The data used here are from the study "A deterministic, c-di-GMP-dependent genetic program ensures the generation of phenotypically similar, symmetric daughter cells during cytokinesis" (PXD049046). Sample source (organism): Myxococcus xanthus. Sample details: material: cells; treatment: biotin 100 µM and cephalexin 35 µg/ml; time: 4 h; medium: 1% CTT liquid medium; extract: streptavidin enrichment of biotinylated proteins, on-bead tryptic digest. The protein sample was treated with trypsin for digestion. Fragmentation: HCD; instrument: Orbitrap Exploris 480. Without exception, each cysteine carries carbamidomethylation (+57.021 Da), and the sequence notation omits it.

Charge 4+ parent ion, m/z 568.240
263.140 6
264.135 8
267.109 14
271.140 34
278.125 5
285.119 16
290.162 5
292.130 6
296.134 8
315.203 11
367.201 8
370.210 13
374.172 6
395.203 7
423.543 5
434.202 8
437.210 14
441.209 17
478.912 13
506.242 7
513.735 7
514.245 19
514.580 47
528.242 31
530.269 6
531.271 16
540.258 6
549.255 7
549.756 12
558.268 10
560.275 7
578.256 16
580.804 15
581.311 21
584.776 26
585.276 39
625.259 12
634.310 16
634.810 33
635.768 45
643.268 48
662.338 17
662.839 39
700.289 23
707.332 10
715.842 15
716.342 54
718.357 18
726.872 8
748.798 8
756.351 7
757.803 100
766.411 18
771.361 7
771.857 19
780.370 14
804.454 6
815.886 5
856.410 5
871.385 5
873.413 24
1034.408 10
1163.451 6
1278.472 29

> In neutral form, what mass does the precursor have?
M = (m/z − 1.00728) × 4 = 2268.931 Da.

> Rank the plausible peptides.
HVASTGSRDDEDEDLDSGVEH
Certainty: 99%

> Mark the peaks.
{"b14 2+": 757.80, "y6": 643.27, "b12 2+": 635.77, "y5": 528.24, "b13 2+": 700.29, "y4": 441.21, "b11 2+": 578.26, "y2": 285.12, "y2-H2O": 267.11, "y6-H2O": 625.26, "b14-H2O 2+": 748.80, "b4": 395.20, "y7": 756.35, "b10 2+": 513.74, "b3-H2O": 290.16, "y8": 871.39}